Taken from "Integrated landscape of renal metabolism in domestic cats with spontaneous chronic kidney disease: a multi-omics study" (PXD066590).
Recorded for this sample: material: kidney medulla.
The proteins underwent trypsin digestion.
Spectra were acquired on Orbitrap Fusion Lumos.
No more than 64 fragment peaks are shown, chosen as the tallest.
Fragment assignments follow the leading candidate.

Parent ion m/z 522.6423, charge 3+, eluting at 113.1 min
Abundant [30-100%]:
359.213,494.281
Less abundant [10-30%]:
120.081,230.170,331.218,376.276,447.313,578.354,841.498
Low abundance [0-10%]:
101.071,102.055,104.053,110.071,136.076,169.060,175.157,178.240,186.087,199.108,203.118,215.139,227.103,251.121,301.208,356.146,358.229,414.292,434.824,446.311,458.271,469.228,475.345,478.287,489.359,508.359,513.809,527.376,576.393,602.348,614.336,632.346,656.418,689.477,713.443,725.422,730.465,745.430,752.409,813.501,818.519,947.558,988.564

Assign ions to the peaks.
immonium Q at 101.071, immonium E at 102.055, immonium M at 104.053, immonium F at 120.081, tag ion at 230.170, b1 at 301.208, y1 at 376.276, b2 at 414.292, y2 at 447.313, b3 at 527.376, y3 at 578.354, b4 at 656.418, b5 at 713.443, y4 at 725.422, a6 at 813.501, b6 at 841.498, b7 at 988.564

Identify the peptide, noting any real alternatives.
(tmt)-ALIEGQFMAK(tmt)
ID confidence: 99%